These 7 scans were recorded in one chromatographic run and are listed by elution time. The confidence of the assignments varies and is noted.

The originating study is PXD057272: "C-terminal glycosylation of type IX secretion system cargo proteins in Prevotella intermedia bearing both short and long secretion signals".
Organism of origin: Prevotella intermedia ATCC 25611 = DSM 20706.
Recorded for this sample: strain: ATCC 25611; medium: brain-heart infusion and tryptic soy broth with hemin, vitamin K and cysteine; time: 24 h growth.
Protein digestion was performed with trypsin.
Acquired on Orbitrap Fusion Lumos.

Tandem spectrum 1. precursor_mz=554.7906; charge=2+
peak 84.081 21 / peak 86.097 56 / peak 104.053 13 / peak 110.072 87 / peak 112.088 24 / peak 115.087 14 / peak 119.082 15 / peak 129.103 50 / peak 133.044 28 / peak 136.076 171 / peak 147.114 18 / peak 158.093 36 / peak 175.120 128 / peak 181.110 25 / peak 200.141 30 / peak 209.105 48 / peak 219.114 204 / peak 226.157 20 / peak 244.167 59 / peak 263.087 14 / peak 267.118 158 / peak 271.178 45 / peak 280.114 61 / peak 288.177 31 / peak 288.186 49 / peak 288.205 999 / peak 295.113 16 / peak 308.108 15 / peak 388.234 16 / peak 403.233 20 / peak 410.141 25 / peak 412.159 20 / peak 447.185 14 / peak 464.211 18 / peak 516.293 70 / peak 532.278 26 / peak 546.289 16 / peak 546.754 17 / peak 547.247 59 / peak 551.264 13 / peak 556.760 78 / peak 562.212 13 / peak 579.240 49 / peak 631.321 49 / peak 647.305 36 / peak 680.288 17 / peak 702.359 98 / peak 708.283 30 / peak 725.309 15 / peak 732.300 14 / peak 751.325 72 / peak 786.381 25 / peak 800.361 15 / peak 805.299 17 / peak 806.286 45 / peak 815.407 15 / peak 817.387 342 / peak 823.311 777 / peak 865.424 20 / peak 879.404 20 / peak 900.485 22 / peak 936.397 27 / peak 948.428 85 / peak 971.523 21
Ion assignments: y1 at 147.114, y2 at 244.167, y8 at 900.485, y9 at 971.523, b2 at 209.105, b5 at 551.264, b8 at 865.424, y1-H2O at 129.103, y2-H2O at 226.157, a2 at 181.110, imm. K-NH3 at 84.081, imm. L/I at 86.097, imm. H at 110.072
Possible sequences:
  HANDISLNPK (0.90)
Likely also present: C[+57.0215]FRDEDLR [z=2] - y1 at 175.120, y2 at 288.205, b2 at 308.108, y3 at 403.233, b3 at 464.211, y4 at 532.278, b4 at 579.240, y5 at 647.305, b5 at 708.283, b6 at 823.311, b7 at 936.397

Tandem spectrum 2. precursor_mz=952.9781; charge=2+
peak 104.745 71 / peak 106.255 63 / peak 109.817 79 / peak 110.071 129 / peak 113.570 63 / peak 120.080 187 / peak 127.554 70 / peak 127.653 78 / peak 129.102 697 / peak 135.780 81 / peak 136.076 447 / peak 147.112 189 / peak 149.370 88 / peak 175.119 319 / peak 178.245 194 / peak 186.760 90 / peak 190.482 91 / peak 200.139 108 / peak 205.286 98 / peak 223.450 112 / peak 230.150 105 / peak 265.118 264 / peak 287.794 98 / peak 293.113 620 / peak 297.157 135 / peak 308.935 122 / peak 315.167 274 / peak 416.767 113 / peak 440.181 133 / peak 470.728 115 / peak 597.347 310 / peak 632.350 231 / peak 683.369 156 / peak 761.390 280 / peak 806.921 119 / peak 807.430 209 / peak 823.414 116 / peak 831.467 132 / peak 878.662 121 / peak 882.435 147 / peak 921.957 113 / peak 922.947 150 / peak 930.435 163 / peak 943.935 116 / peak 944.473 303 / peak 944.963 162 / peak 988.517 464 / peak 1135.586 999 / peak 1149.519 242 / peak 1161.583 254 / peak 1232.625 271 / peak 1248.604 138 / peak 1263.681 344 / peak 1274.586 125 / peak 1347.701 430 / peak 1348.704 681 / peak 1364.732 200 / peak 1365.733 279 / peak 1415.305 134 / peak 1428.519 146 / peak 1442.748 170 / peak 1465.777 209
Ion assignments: y1 at 175.119, y5 at 632.350, y6 at 761.390, y8 at 988.517, y9 at 1135.586, y10 at 1263.681, y11 at 1364.732, y12 at 1465.777, y13²⁺ at 806.921, b2 at 293.113, b3 at 440.181, y11-NH3 at 1347.701, a2 at 265.118, parent-NH3²⁺ at 944.473, int(TK) at 230.150, imm. F at 120.080, imm. Y at 136.076, y13²⁺+i at 807.430, y11-NH3+i at 1348.704, y11+i at 1365.733
Possible sequences:
  YEFTTKFNIENNTKR (0.99)

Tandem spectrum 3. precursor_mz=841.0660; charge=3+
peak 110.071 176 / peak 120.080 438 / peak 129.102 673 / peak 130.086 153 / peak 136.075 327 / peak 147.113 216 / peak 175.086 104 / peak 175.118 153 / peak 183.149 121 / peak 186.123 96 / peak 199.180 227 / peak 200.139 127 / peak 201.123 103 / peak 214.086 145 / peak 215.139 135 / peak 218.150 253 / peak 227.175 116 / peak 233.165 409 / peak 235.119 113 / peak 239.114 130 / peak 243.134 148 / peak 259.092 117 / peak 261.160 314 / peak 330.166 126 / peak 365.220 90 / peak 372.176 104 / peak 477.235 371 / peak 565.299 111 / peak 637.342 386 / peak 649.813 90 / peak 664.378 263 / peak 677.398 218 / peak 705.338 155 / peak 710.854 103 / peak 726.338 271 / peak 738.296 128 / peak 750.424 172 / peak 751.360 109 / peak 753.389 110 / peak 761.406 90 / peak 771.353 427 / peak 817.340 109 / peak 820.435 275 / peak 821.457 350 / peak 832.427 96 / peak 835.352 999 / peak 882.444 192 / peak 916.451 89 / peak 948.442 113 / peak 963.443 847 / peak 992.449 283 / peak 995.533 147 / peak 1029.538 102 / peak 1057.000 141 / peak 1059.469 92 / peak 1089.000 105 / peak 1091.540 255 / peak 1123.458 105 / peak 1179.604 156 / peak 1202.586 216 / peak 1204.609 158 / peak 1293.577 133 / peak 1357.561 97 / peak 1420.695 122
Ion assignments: y1 at 147.113, y6 at 738.296, y7 at 835.352, y8 at 948.442, b9 at 992.449, b11 at 1202.586, b19²⁺ at 1057.000, y1-H2O at 129.102, y1-NH3 at 130.086, y7-CH4SO at 771.353, y7-H2O at 817.340, y9-H2O at 1059.469, b12-NH3²⁺ at 649.813, int(IEE) at 372.176, imm. Y at 136.075
Possible sequences:
  YSWKPEGGSPIIEEIPAEEM[+15.9949]DK (0.90)
Likely also present: FITDIKPDADAEFAK [z=2] - y2 at 218.150, b2 at 261.160, y3 at 365.220, b4 at 477.235, y5 at 565.299, y7 at 751.360, y9 at 963.443, y10 at 1091.540, y13 at 1420.695

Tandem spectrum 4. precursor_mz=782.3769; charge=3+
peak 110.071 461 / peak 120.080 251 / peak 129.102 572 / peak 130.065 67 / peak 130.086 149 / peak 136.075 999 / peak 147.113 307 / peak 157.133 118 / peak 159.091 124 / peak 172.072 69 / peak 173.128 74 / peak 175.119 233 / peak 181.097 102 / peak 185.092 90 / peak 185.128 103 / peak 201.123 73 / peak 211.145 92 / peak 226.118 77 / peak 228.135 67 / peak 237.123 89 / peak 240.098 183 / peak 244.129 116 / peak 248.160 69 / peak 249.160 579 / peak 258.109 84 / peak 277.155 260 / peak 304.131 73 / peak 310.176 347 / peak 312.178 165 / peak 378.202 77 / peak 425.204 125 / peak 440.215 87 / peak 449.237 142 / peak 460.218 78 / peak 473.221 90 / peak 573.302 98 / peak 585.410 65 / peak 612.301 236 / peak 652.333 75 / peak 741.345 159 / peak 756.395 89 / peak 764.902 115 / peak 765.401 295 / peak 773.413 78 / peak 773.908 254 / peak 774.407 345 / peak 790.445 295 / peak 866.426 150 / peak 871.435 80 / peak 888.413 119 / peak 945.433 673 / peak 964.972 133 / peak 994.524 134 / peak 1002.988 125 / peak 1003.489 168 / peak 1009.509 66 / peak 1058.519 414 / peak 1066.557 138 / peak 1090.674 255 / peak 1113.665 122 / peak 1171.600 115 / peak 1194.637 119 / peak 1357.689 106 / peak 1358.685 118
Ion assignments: y1 at 175.119, y2 at 312.178, y3 at 449.237, y4 at 612.301, y5 at 741.345, y6 at 888.413, y7 at 945.433, y7²⁺ at 473.221, y8 at 1058.519, y9 at 1171.600, y10 at 1357.689, b2 at 277.155, b3 at 378.202, a2 at 249.160, int(KD) at 244.129, imm. H at 110.071, imm. F at 120.080, imm. Y at 136.075, imm. W at 159.091, y10+i at 1358.685
Possible sequences:
  YLTYGM[+15.9949]KDWLLGFEYHHR (0.99)

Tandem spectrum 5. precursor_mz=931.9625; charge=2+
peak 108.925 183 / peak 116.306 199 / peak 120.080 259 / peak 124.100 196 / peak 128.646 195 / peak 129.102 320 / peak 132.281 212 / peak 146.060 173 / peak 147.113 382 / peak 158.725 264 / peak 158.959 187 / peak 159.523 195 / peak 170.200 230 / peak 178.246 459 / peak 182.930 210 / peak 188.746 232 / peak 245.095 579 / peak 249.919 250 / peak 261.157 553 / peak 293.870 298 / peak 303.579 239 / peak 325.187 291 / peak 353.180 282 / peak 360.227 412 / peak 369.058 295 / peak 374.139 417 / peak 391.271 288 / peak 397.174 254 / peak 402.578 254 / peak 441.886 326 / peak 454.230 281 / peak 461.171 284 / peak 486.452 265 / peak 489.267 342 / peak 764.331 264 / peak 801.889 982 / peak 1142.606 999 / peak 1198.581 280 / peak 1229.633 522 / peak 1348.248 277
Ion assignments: y1 at 147.113, y3 at 360.227, y4 at 489.267, y10 at 1142.606, y11 at 1229.633, y14²⁺ at 801.889, b2 at 261.157, y1-H2O at 129.102, int(PNI) at 325.187, int(PM[+15.9949]E) at 374.139, int(PNIE) at 454.230, int(PM[+15.9949]ES) at 461.171, imm. F at 120.080
Possible sequences:
  IFPM[+15.9949]ESPNIESIEVNK (0.90)

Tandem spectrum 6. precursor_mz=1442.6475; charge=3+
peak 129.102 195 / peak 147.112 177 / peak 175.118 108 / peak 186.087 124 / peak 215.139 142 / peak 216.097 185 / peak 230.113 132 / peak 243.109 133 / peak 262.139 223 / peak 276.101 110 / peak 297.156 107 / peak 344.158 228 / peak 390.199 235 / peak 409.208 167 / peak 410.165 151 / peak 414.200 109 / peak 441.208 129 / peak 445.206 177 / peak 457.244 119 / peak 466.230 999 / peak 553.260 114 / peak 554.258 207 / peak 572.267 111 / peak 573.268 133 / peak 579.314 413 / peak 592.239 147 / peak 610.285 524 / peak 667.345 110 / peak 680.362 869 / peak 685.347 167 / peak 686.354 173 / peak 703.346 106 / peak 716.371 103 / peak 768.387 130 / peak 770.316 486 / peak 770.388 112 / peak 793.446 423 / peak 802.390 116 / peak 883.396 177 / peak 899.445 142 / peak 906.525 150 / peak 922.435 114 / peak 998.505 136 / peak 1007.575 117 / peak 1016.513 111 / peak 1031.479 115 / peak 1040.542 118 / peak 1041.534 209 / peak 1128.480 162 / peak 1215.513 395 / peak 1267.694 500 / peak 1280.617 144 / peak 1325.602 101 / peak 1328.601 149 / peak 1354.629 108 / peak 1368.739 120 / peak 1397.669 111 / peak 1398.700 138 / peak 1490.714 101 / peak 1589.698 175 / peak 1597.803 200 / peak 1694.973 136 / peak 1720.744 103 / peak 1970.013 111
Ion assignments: y1 at 147.112, y3 at 390.199, y4 at 553.260, y5 at 610.285, y6 at 770.316, y7 at 883.396, y9 at 1128.480, y10 at 1215.513, y11 at 1328.601, y13 at 1589.698, a2 at 129.102, int(GAN) at 243.109, int(PTSQ) at 414.200
Possible sequences:
  VGANDSPTSQVDNDNKYWITQGQAM[+15.9949]FNLSNMLC[+57.0215]GYNEK (0.90)

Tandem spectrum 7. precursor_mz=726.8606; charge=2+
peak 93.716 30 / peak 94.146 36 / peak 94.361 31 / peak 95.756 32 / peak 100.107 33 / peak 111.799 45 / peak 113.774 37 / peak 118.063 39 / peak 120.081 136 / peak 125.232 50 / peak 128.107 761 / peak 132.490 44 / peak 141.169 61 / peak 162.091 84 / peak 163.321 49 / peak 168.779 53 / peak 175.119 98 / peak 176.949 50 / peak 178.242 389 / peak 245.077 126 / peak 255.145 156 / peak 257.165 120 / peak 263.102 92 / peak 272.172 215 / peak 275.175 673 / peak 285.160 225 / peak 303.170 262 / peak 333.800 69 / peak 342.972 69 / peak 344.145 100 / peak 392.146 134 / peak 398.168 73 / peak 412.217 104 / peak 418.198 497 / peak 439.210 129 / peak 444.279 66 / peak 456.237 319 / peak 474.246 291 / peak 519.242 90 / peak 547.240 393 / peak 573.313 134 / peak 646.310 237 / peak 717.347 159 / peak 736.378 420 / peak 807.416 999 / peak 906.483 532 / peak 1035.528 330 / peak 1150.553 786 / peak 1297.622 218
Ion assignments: y1 at 175.119, y3 at 418.198, y7 at 906.483, b4 at 547.240, b8 at 1035.528, y9-NH3 at 1150.553, imm. F at 120.081
Possible sequences:
  [+42.0106]-KDFNLDFLNER (0.60)
  K[+42.0106]DFNLDFLNER (0.05)
  another sequence or form (0.35)